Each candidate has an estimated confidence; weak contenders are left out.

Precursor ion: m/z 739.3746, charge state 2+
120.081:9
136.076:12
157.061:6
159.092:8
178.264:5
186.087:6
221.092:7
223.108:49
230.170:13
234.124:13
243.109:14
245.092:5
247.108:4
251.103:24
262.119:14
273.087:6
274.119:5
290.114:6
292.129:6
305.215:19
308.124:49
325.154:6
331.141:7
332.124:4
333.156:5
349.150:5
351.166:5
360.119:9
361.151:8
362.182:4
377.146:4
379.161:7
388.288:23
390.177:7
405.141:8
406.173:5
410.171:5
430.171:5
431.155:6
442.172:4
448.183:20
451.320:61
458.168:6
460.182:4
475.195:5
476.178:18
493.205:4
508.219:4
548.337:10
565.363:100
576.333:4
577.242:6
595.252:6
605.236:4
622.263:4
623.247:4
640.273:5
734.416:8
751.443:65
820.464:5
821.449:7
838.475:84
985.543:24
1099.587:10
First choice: SYGANFSWNK[TMTpro]
Confidence: 99%
Also possible: none
Modified residues: a TMTpro tag on K10
Chemical formula: C62[13C]7H97N15[15N]2O19
Calculated mass: 1476.7322 Da
Cleavages seen: 8 of 9
Protein match: NADH dehydrogenase [ubiquinone] iron-sulfur protein 4, mitochondrial (Ndufs4, Q9CXZ1)
Protein's organism: Mus musculus
Observed mass: 1476.735 Da
Order not shown by the fragments: S1-Y2
Peak assignments: 120.081 [imm F], 136.076 [imm Y], 159.092 [imm W], 186.087 [internal AN], 221.092 [internal YG], 223.108 [a2], 234.124 [internal NF-CO], 243.109 [internal GAN], 251.103 [b2], 262.119 [internal NF], 274.119 [internal SW], 290.114 [b3-H2O], 292.129 [internal YGA], 305.215 [intact tag], 308.124 [b3], 331.141 [internal NFS-H2O], 333.156 [internal ANF], 349.150 [internal NFS], 351.166 [a4], 361.151 [b4-H2O], 379.161 [b4], 390.177 [internal GANF], 406.173 [internal YGAN], 451.320 [y1], 475.195 [b5-H2O], 476.178 [b5-NH3], 493.205 [b5], 548.337 [y2-NH3], 565.363 [y2], 622.263 [b6-H2O], 623.247 [b6-NH3], 640.273 [b6], 734.416 [y3-NH3], 751.443 [y3], 820.464 [y4-H2O], 821.449 [y4-NH3], 838.475 [y4], 985.543 [y5], 1099.587 [y6]

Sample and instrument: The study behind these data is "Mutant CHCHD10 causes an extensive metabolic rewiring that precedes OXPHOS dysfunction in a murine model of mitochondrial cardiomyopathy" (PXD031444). The analysed material came from Mus musculus. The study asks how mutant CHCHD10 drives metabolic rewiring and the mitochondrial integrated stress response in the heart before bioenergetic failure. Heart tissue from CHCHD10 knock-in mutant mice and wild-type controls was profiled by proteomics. Sample conditions: material: heart. For digestion, trypsin was used. Tandem mass spectra were obtained on Orbitrap Fusion Lumos by means of HCD fragmentation.